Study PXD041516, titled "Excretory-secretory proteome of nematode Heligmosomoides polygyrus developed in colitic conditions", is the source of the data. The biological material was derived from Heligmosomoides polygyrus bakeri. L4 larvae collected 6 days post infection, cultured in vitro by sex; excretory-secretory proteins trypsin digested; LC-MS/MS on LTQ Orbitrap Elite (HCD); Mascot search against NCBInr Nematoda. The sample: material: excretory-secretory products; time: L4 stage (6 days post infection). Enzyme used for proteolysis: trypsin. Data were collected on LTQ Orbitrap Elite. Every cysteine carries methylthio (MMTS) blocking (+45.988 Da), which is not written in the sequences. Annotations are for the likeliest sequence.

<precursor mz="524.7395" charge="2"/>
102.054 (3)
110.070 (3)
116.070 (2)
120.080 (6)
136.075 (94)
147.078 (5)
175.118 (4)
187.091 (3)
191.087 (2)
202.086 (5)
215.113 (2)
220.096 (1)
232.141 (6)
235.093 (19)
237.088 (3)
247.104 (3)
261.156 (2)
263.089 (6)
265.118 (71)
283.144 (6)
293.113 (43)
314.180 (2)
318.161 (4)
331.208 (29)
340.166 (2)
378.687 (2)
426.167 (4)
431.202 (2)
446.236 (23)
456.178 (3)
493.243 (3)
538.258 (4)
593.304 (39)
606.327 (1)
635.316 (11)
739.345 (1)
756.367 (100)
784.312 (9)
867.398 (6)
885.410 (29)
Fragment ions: {"102.05": "imm(E)", "120.08": "imm(F)", "136.08": "imm(Y)", "175.12": "y1", "215.11": "y2-NH3", "232.14": "y2", "265.12": "a2", "293.11": "b2", "314.18": "y3-NH3", "331.21": "y3", "378.69": "y6 2+", "426.17": "YFD internal", "446.24": "y4", "456.18": "b3", "593.30": "y5", "739.35": "y6-NH3", "756.37": "y6", "867.40": "y7-H2O", "885.41": "y7"}
Proposed sequence: YEYFDVGR (prob. 99%)
Modifications: none
Calculated monoisotopic mass: 1047.4662 Da
Precursor error: -1.6 ppm
Matched intensity: 83%
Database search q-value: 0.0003
Taxon: Heligmosomoides polygyrus
Precursor neutral mass: 1047.464 Da
Residues whose order the peaks leave open: none